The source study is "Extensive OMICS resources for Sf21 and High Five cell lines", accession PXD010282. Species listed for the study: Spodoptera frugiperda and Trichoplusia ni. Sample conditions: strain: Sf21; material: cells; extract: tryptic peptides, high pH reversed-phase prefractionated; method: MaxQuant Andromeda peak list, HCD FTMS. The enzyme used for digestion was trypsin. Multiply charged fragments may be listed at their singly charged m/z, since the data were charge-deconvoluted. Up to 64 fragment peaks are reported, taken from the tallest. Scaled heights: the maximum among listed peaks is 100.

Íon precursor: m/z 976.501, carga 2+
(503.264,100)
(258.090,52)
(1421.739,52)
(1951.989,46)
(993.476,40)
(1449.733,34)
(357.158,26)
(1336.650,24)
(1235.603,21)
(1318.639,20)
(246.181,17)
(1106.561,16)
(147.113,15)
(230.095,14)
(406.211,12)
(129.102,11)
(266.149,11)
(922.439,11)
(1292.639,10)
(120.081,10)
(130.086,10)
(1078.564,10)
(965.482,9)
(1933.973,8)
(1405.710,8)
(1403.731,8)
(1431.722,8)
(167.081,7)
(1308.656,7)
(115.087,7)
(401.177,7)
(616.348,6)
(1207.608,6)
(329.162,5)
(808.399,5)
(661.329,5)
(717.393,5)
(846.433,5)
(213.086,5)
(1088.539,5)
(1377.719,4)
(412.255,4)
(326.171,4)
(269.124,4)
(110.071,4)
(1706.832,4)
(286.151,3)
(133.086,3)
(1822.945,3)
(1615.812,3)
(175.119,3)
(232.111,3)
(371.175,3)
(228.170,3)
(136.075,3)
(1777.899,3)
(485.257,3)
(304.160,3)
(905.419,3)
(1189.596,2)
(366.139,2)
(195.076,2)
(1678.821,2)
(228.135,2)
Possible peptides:
* ERDFLFNAIETLPC(cam)VK (near certain)
Intensity explained: 84% | Backbone bonds with an ion: 14 of 15 | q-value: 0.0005 | Measured neutral mass: 1950.987 Da
Peak labels:
(503.264,100) y4
(258.090,52) internal-PC(cam)
(1421.739,52) a12
(1951.989,46) precursor
(993.476,40) b8
(1449.733,34) b12
(357.158,26) internal-PC(cam)V
(1336.650,24) b11
(1235.603,21) b10
(1318.639,20) b11-H2O
(246.181,17) y2
(1106.561,16) b9
(147.113,15) y1
(230.095,14) internal-PC(cam)-CO
(406.211,12) y3
(129.102,11) y1-H2O
(266.149,11) ?
(922.439,11) b7
(1292.639,10) ?
(120.081,10) Imm-F
(130.086,10) y1-NH3
(1078.564,10) a9
(965.482,9) a8
(1933.973,8) ?
(1405.710,8) ?
(1403.731,8) ?
(1431.722,8) b12-H2O
(167.081,7) ?
(1308.656,7) a11
(115.087,7) ?
(401.177,7) b3
(616.348,6) y5
(1207.608,6) a10
(329.162,5) ?
(808.399,5) b6
(661.329,5) b5
(717.393,5) y6
(846.433,5) y7
(213.086,5) ?
(1088.539,5) ?
(1377.719,4) ?
(412.255,4) ?
(326.171,4) ?
(269.124,4) b2-NH3
(110.071,4) ?
(1706.832,4) b14
(286.151,3) b2
(133.086,3) ?
(1822.945,3) y15
(1615.812,3) ?
(175.119,3) ?
(232.111,3) ?
(371.175,3) internal-LPC(cam)
(228.170,3) y2-H2O
(136.075,3) ?
(1777.899,3) ?
(485.257,3) y4-H2O
(304.160,3) ?
(905.419,3) b7-NH3
(1189.596,2) ?
(366.139,2) ?
(195.076,2) ?
(1678.821,2) a14
(228.135,2) ?